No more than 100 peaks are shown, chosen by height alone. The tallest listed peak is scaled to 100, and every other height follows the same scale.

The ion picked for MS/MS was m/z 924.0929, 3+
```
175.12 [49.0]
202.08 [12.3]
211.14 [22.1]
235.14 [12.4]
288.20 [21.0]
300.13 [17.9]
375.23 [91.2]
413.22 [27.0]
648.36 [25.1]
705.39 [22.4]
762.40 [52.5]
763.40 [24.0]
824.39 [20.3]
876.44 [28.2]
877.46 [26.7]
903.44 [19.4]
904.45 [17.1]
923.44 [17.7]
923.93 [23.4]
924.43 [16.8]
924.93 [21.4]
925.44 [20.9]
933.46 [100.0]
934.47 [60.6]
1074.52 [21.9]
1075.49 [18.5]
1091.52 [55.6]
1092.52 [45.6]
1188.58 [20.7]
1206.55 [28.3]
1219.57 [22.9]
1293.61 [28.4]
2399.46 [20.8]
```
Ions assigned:
933.46,y10
375.23,y3
934.47,y10 13C
1091.52,b11
762.40,y8
175.12,y1
1092.52,b11 13C
1293.61,y14
1206.55,y13
876.44,y9
413.22,b4
648.36,y6
763.40,y8 13C
1219.57,b12
705.39,y7
211.14,b2
1074.52,y12-NH3
288.20,y2
1188.58,y13-H2O
903.44,b9
300.13,int(PMA)
202.08,int(NS)
Proposed peptides:
1. LPMAGQGTFSTQGNSSDGTGNGGSSVSLR [near certain, 99%]
Molecular formula: C111H180N36O45S
Calculated mass: 2769.2624 Da

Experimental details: Enzymatic digestion was performed using trypsin. The instrument used was Q Exactive.